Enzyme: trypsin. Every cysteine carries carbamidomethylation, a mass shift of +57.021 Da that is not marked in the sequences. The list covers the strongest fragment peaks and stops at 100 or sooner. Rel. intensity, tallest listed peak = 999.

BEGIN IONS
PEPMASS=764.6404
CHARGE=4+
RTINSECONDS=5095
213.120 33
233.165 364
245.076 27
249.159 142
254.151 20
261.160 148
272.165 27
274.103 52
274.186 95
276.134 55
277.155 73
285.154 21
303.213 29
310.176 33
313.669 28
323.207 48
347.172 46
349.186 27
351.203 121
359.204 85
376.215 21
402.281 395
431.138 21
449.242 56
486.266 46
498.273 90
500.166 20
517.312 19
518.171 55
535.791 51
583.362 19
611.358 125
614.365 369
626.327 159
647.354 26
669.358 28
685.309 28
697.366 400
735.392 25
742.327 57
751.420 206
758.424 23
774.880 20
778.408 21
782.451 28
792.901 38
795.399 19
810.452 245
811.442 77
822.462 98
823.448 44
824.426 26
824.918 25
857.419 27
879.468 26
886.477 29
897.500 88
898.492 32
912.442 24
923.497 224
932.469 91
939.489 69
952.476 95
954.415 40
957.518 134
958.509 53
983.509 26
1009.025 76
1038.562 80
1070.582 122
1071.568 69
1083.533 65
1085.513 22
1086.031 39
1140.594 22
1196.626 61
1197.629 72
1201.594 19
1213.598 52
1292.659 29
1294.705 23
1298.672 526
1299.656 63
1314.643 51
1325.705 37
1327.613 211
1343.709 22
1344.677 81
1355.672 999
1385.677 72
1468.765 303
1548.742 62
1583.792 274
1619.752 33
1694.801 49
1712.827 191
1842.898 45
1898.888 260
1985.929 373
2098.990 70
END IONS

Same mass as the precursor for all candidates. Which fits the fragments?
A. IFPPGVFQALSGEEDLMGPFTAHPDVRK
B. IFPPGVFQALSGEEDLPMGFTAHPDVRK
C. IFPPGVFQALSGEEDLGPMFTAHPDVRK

Best fit: C
The b and y ion matches total 26 for A, 26 for B and 28 for C.

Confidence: 0.99
Annotation:
1355.672 y12
1298.672 y11
402.281 y3
1985.929 b19
614.365 y5
233.165 a2
1468.765 y13
1583.792 y14
1898.888 y17
923.497 y8
1327.613 b25 2+
751.420 y6
1712.827 y15
626.327 internal-PPGVFQ
261.160 b2
957.518 b9
611.358 b6
1070.582 y9
351.203 internal-PPGV
822.462 y7
932.469 y26 3+
498.273 internal-PPGVF
1197.629 b12-NH3
2098.990 y19
1196.626 b12-H2O
276.134 internal-FQ
274.103 internal-SGE
535.791 y9 2+
1694.801 y15-H2O
347.172 internal-FQA
1325.705 b13-H2O
886.477 b8
303.213 y2
685.309 internal-PMFTAH
245.076 internal-ED
912.442 y16-H2O 2+
758.424 b7
1140.594 b11-NH3
1085.513 y20 2+
1343.709 b13
431.138 internal-GEED
376.215 y6 2+
254.151 internal-PGV
517.312 y4
583.362 a6
1201.594 y10